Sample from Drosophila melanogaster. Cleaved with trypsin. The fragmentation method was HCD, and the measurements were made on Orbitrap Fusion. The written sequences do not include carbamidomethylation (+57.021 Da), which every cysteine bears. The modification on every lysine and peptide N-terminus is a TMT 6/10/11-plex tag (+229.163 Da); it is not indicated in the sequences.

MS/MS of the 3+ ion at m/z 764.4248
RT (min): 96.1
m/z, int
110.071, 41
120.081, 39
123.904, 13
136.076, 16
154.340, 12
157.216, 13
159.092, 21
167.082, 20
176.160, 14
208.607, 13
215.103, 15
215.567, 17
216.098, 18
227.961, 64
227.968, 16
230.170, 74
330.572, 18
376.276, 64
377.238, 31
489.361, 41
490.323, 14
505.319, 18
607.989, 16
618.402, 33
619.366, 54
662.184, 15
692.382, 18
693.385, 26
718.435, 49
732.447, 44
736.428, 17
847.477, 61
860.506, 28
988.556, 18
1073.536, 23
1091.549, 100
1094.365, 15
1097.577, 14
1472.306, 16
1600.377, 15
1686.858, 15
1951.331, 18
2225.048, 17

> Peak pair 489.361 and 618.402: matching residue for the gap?
A difference of 129.041 is observed; it matches glutamate (E), residue mass 129.043.

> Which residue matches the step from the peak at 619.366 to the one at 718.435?
Observed difference: 99.069. Matching residue: valine (V). Residue mass: 99.068.

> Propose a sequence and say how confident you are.
FIEVEEDVGALQNELK
Confidence in the match: near certain, 99%

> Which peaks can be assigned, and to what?
y1	376.28
y2	489.36
y3	618.40
y4	732.45
y5	860.51
b1	377.24
b2	490.32
b3	619.37
b4	718.44
b5	847.48
b7	1091.55
b7-H2O	1073.54
internal DV	215.10
Imm-F	120.08
intact tag	230.17

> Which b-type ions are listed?
b1, b2, b3, b4, b5 and b7.

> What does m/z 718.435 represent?
Identity of m/z 718.435: b4 - the first 4 residues (FIEV), charge 1+.